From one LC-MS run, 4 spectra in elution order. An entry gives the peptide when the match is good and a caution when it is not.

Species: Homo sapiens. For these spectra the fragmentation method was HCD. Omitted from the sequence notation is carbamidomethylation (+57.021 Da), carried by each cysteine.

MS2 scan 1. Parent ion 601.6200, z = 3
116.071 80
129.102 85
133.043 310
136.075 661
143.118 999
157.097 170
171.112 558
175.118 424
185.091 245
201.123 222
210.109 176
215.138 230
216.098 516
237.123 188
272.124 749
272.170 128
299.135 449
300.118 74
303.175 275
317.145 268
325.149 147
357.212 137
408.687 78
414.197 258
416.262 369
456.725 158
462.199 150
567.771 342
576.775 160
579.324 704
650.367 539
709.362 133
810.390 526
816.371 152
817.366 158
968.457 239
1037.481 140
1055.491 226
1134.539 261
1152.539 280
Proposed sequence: AVSQTYPSGTCAYIQR with an M+1 precursor
How sure: about even
Also possible: AVSQ[+0.9840]TYPSGTCAYIQR [less likely]
Protein: Oxidized low-density lipoprotein receptor 1 (OLR1, P78380)
Measured neutral mass: 1801.838 Da (M+1 peak)
Annotated peaks (first sequence): C(cam) immonium at 133.043, Y immonium at 136.075, a2 at 143.118, internal-PS-CO at 157.097, b2 at 171.112, y1 at 175.118, internal-PS at 185.091, internal-SQ at 216.098, internal-SQT-H2O at 299.135, y2 at 303.175, internal-SQT at 317.145, y3 at 416.262, y10-H2O^2 at 567.771, y10^2 at 576.775, y4 at 579.324, y5 at 650.367, y6 at 810.390, y14^2 at 816.371, b8-NH3 at 817.366, y8 at 968.457, y9-H2O at 1037.481, y9 at 1055.491, y10-H2O at 1134.539, y10 at 1152.539

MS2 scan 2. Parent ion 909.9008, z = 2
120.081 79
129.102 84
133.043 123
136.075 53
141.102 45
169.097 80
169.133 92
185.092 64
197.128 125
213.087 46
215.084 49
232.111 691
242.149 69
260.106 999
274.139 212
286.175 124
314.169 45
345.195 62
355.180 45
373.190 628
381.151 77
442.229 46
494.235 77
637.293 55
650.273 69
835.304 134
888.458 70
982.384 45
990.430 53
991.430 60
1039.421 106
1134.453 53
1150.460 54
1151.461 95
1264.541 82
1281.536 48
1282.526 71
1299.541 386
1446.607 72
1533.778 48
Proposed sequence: CVLFPYGGCQGN[+0.9840]GNKF
How sure: more likely than not
Also possible: CVLFPYGGCQGNGN[+0.9840]KF [less likely]
Protein: Protein AMBP (AMBP, P02760)
Measured neutral mass: 1817.787 Da
Annotated peaks (first sequence): F immonium at 120.081, a1 at 133.043, Y immonium at 136.075, a2 at 232.111, b2 at 260.106, a3 at 345.195, b3-H2O at 355.180, b3 at 373.190, y6 at 637.293, y12^2 at 650.273, y10 at 1039.421, y12 at 1299.541, y13 at 1446.607

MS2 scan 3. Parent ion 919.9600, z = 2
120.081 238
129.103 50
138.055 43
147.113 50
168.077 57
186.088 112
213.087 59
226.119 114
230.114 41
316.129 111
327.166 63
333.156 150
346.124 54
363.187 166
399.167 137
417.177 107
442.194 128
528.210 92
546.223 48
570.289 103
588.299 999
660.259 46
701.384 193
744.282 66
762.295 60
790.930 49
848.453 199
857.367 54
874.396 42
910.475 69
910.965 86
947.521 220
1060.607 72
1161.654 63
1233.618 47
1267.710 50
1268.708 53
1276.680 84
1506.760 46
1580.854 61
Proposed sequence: QGFTEDTIVFLPQTDK
How sure: almost certain
Protein: Prostaglandin-H2 D-isomerase (PTGDS, P41222)
Measured neutral mass: 1837.905 Da
Annotated peaks: F immonium at 120.081, y1-H2O at 129.103, y1 at 147.113, b2-H2O at 168.077, b2 at 186.088, internal-PQ at 226.119, internal-QT at 230.114, b3-NH3 at 316.129, internal-PQT at 327.166, b3 at 333.156, internal-TED at 346.124, y3 at 363.187, b4-NH3 at 417.177, internal-PQTD at 442.194, b5-NH3 at 546.223, y5-H2O at 570.289, y5 at 588.299, b6-H2O at 660.259, y6 at 701.384, b7-NH3 at 762.295, y7 at 848.453, b8-H2O at 874.396, parent-H2O^2 at 910.965, y8 at 947.521, y9 at 1060.607, y10 at 1161.654, b11-H2O at 1233.618, y11 at 1276.680, y13 at 1506.760

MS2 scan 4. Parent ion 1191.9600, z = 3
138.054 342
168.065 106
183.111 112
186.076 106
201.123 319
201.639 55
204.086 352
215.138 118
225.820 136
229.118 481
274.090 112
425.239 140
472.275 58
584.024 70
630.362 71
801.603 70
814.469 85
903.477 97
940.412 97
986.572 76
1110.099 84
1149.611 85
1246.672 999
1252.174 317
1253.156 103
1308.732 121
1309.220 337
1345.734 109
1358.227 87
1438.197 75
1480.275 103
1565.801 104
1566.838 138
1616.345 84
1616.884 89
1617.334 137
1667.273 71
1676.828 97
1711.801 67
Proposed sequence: EVLTGNDEVIGQVLSTLKSEDVPYTAALTAVRPS with an M+1 precursor
How sure: more likely than not
Also possible: EVLTGN[+0.9840]DEVIGQVLSTLKSEDVPYTAALTAVRPS [less likely]
Protein: V-type proton ATPase subunit S1 (ATP6AP1, Q15904)
Measured neutral mass: 3572.858 Da (M+1 peak)
Annotated peaks (first sequence): a2 at 201.123, internal-LT at 215.138, b2 at 229.118, b4-H2O at 425.239, y6 at 630.362, y8 at 814.469, b9-NH3 at 940.412, y10 at 986.572, y21^2 at 1110.099, y11 at 1149.611, y12 at 1246.672, y24^2 at 1252.174, y25^2 at 1308.732, y13 at 1345.734, y26^2 at 1358.227, y28^2 at 1480.275, y30^2 at 1565.801, y31^2 at 1616.345, y16 at 1676.828